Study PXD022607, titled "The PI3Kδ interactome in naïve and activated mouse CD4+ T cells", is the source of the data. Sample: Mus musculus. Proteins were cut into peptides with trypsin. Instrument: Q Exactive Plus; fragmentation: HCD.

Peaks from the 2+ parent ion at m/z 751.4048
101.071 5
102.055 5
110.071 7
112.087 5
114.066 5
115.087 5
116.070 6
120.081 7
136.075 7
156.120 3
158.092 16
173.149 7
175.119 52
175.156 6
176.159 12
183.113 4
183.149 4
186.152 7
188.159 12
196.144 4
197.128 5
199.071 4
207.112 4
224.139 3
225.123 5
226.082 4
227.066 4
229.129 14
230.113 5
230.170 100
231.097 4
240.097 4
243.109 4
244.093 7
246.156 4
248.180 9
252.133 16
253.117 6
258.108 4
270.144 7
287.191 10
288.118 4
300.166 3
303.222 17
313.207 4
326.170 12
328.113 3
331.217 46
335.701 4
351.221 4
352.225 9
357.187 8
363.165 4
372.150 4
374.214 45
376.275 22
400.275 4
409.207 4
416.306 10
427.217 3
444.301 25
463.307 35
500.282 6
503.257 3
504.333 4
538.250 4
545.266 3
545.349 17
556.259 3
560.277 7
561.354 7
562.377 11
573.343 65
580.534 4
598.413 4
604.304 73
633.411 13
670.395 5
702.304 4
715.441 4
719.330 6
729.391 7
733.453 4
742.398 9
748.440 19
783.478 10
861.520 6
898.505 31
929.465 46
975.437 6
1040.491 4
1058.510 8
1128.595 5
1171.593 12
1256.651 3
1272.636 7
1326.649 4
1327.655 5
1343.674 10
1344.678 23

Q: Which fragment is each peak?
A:
102.055 → immonium E
112.087 → immonium R-NH3
158.092 → y1-NH3
175.119 → y1
229.129 → y2-NH3
230.170 → whole tag
231.097 → internal TE
240.097 → internal EGA-H2O
246.156 → y2
258.108 → internal EGA
288.118 → internal TEG
300.166 → y3-NH3
303.222 → a1
326.170 → internal PLD
331.217 → b1
357.187 → y4-NH3
374.214 → y4
416.306 → a2
427.217 → internal PLDT
444.301 → b2
503.257 → y5
545.349 → a3
556.259 → internal PLDTE
573.343 → b3
604.304 → y6
670.395 → b4
702.304 → y7-NH3
719.330 → y7
742.398 → parent-H2O++
783.478 → b5
898.505 → b6
929.465 → y9
1040.491 → y10-H2O
1058.510 → y10
1128.595 → b8
1171.593 → y11
1256.651 → b10

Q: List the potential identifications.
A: (tmt)-TLEPLDTEGAAR
Reliability: 99%

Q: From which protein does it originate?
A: Histone deacetylase 7 (Hdac7, Q8C2B3), residues 139 to 150; the same sequence is also encoded elsewhere (other genes: 1).